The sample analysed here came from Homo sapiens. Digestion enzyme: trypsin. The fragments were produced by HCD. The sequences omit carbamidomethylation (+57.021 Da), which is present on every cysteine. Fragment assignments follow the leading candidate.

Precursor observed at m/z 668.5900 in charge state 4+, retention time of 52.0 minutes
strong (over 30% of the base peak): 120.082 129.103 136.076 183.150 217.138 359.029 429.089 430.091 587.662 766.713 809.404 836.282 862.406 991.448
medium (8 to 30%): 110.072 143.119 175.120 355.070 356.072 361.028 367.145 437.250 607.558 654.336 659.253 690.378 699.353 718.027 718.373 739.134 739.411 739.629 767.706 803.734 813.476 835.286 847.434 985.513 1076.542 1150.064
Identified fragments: 175.120 y1 +R, 437.250 y3 +YV, 699.353 y5 +FD, 862.406 y6 +Y, 991.448 y7 +E, 766.713 y17³⁺, 809.404 y18³⁺ +K, 217.138 a2, 110.072 imm(H), 120.082 imm(F), 136.076 imm(Y)
Proposed sequence: MLKFSVFYRNQHKEYFDYVR as its M+1 isotope
How sure: 90%
PTMs: none; Elemental formula: C126H180N32O31S; Monoisotopic mass: 2669.3213 Da; Share of listed intensity explained: 36%; Protein match: Phytanoyl-CoA hydroxylase-interacting protein-like (PHYHIPL, Q96FC7); Protein's organism: Homo sapiens; Precursor neutral mass: 2670.331 Da (M+1 peak); Residues the ladder does not order: M1-L2, F4-K13, F16-D17, Y18-V19